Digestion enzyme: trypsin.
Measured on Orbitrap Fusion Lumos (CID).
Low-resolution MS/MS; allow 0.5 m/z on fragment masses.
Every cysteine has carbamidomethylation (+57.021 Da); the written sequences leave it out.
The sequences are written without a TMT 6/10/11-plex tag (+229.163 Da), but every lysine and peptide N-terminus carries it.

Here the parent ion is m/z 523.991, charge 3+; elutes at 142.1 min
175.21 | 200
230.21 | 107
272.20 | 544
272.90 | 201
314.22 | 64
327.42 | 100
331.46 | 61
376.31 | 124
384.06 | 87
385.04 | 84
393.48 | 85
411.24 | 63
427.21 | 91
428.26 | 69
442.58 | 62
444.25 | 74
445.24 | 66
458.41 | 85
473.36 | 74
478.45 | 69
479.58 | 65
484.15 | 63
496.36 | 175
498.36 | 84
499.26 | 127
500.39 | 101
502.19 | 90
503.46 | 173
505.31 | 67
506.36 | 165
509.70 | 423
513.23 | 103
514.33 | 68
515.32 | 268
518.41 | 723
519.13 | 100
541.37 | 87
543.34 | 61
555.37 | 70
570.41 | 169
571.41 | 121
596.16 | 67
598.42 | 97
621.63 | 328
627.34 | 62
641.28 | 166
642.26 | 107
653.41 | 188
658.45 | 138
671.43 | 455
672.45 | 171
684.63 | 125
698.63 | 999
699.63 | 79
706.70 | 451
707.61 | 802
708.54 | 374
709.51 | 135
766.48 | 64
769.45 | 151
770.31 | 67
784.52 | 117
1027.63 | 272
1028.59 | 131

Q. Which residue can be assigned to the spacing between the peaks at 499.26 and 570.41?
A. The observed gap, 71.15, agrees with the residue mass of alanine (A), 71.04.

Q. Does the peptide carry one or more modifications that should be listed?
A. No reportable modification.

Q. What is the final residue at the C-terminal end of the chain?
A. The residue is arginine (R).

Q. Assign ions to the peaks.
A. y1 at 175.21, y4^2+ at 272.20, y2-NH3 at 314.22, y3 at 444.25, b3 at 499.26, b8-H2O^2+ at 505.31, prec-H2O^3+ at 518.41, y4 at 543.34, b4 at 570.41, y11^2+ at 621.63, b5-H2O at 653.41, y5 at 658.45, b5 at 671.43, b5 isotope at 672.45, b11^2+ at 698.63, b6-H2O at 766.48, y6-NH3 at 769.45, y6-NH3 isotope at 770.31, b6 at 784.52, b8 at 1027.63, b8 isotope at 1028.59

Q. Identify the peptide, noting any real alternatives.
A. VVAATLQDVIRR (99%)

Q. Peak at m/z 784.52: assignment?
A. The peak at m/z 784.52 belongs to b6, i.e. the first 6 residues (VVAATL), charge 1+.

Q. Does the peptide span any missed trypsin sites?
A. The count is 1, after R11.

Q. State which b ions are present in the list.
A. b3, b4, b5, b6, b8 and b11.

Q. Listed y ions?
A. y1, y3, y4, y5 and y11.